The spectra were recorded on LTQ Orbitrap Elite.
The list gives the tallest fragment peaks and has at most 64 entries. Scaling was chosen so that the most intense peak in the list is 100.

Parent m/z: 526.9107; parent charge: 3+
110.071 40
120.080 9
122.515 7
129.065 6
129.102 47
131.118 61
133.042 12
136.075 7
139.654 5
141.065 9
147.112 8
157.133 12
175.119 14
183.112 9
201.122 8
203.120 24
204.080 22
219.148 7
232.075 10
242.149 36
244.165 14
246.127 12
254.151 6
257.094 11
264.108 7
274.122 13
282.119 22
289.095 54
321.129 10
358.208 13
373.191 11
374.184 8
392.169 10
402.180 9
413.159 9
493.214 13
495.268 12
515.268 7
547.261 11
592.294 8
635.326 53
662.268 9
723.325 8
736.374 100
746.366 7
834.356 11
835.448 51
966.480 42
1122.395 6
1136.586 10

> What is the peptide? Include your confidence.
LC[+57.0215]AGIMVTAS[+79.9663]HNPK
P(correct): 0.98

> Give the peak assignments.
736.374 y7-H3PO4; 289.095 int(C[+57.0215]AG); 635.326 y6-H3PO4; 835.448 y8-H3PO4; 129.102 y1-H2O; 966.480 y9-H3PO4; 110.071 Imm-H; 242.149 int(AGI); 204.080 int(C[+57.0215]A-CO); 244.165 y2; 358.208 y3; 274.122 b2; 133.042 Imm-C(cam); 246.127 a2; 495.268 y4; 373.191 int(AGIM); 834.356 y7; 232.075 int(C[+57.0215]A); 1136.586 y11-H3PO4; 662.268 y5; 183.112 int(VT-H2O); 402.180 b4; 374.184 a4; 147.112 y1; 201.122 int(VT); 515.268 b5; 129.065 int(AG)

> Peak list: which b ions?
b2, b4 and b5.